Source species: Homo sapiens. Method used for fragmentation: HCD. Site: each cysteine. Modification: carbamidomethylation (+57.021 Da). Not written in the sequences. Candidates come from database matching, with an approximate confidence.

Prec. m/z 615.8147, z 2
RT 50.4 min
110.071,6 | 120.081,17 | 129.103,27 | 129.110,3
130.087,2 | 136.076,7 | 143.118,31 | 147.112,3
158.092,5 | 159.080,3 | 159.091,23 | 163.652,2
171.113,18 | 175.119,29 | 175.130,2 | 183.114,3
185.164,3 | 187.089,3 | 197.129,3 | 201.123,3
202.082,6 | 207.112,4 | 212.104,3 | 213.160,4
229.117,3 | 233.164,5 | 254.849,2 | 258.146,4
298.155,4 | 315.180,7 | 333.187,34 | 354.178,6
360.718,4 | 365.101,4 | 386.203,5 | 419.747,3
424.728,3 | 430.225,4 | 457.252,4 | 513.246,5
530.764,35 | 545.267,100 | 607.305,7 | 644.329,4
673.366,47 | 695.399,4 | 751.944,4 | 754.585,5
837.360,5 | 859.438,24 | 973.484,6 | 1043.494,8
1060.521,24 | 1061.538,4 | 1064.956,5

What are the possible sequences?
AVSNWKPDSAR
Reliability: 99%
Lower-ranked matches: none

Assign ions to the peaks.
175.119,y1
333.187,y3
545.267,y5
673.366,y6
859.438,y7
430.225,y7++
973.484,y8
1060.521,y9
530.764,y9++
171.113,b2
258.146,b3
158.092,y1-NH3
315.180,y3-H2O
1043.494,y9-NH3
354.178,b4-H2O
143.118,a2
607.305,precursor-NH3++
202.082,internal SN
159.091,imm. W

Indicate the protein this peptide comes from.
3-galactosyl-N-acetylglucosaminide 4-alpha-L-fucosyltransferase FUT3 (FUT3, P21217), residues 196 to 206; number of other genes with the same peptide: 1.